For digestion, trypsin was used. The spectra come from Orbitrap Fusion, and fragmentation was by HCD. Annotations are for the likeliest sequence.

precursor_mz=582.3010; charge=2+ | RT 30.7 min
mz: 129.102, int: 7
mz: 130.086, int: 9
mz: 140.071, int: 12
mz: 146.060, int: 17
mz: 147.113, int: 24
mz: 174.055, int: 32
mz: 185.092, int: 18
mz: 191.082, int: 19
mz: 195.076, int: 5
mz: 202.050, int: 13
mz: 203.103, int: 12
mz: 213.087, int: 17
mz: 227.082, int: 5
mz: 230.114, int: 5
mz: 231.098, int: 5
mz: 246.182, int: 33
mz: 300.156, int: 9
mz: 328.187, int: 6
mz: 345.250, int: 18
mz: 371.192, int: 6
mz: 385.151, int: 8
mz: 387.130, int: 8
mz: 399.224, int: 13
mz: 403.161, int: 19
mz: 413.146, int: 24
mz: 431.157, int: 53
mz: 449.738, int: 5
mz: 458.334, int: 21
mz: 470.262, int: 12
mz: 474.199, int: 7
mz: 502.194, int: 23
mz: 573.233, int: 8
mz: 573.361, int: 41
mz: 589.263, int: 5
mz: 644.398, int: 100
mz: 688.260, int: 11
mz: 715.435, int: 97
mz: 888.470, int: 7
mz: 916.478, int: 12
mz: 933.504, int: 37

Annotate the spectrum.
147.113: y1+ +K, 246.182: y2+ +V, 345.250: y3+ +V, 458.334: y4+ +L, 573.361: y5+ +D, 644.398: y6+ +A, 715.435: y7+ +A, 933.504: y8+ +W[+31.9898], 231.098: b2+ +ET, 129.102: y1-H2O+, 130.086: y1-NH3+, 916.478: y8-NH3+, 213.087: b2-H2O+, 431.157: b3-H2O+, 502.194: b4-H2O+, 573.233: b5-H2O+, 688.260: b6-H2O+, 203.103: a2+, 300.156: internal-ADL, 328.187: internal-DLV, 371.192: internal-AADL, 399.224: internal-ADLV

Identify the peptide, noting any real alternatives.
ETW[+31.9898]AADLVVK
Reliability: probable, 90%